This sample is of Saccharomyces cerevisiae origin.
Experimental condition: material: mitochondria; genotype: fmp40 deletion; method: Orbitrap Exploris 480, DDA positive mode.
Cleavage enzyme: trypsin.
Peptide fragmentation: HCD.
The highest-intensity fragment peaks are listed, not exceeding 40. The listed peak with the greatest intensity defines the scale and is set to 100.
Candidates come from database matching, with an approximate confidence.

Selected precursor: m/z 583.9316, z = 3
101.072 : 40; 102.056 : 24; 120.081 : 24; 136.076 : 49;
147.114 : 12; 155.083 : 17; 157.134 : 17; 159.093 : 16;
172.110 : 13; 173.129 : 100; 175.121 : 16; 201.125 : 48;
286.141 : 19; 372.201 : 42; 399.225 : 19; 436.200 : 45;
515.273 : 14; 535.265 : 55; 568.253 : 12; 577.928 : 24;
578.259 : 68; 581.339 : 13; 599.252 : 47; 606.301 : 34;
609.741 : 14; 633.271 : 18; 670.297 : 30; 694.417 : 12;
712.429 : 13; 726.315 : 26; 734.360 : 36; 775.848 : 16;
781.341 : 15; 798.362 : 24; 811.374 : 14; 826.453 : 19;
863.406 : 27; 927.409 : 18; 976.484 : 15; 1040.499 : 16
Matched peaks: 175.12 y(1); 515.27 y(4); 633.27 y(10) 2+; 726.32 y(11) 2+; 775.85 y(12) 2+; 811.37 y(13) 2+; 101.07 a(1); 172.11 a(2); 577.93 parent-H2O 3+; 578.26 parent-NH3 3+; 136.08 immonium Y; 159.09 immonium W
Suggested sequence: QAVWYISYGEWGPR plus a calcium ion in place of two protons (+37.947 Da), site not determined (confidence 0.40); or none of these (confidence 0.60)